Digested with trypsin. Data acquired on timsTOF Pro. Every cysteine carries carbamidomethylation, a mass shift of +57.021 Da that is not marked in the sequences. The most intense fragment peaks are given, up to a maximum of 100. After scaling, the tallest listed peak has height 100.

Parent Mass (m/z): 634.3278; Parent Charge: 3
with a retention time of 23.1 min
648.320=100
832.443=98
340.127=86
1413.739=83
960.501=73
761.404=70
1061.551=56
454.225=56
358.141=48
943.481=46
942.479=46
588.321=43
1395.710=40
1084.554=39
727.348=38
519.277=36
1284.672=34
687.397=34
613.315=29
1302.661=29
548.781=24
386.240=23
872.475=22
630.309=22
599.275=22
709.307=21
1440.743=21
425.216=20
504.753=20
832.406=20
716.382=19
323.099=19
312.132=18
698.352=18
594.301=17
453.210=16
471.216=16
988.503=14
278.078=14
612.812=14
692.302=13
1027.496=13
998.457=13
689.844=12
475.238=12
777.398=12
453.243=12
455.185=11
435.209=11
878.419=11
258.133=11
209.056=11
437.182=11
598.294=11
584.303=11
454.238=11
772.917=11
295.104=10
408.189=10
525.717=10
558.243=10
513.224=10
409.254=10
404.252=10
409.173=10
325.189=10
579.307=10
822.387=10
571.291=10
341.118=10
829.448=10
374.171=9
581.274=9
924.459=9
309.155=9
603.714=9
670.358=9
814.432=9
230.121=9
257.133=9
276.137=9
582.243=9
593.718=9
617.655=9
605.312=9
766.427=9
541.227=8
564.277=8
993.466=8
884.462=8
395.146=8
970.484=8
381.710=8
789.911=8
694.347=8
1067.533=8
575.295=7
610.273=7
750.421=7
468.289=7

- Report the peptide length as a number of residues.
  It contains 16 residues.

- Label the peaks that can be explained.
  404.252 -> y3+, 519.277 -> y4+, 648.320 -> y5+, 761.404 -> y6+, 832.443 -> y7+, 960.501 -> y8+, 1061.551 -> y9+, 829.448 -> y14++, 358.141 -> b3+, 471.216 -> b4+, 599.275 -> b5+, 727.348 -> b6+, 386.240 -> y3-H2O+, 630.309 -> y5-H2O+, 814.432 -> y7-H2O+, 942.479 -> y8-H2O+, 943.481 -> y8-NH3+, 579.307 -> y10-NH3++, 1284.672 -> y11-H2O+, 1413.739 -> y12-NH3+, 340.127 -> b3-H2O+, 453.210 -> b4-H2O+, 581.274 -> b5-H2O+, 582.243 -> b5-NH3+, 924.459 -> b8-NH3+

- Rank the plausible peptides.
  ENNIQQLTQAIEDEKK (99%)

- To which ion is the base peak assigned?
  The ion at m/z 648.320 is y5+, corresponding to the last 5 residues (EDEKK), charge 1+.

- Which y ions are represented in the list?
  y3, y4, y5, y6, y7, y8, y9 and y14.

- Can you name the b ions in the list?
  b3, b4, b5 and b6.

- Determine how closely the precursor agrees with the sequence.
  Calculated m/z: 634.3252; error: +4.1 ppm.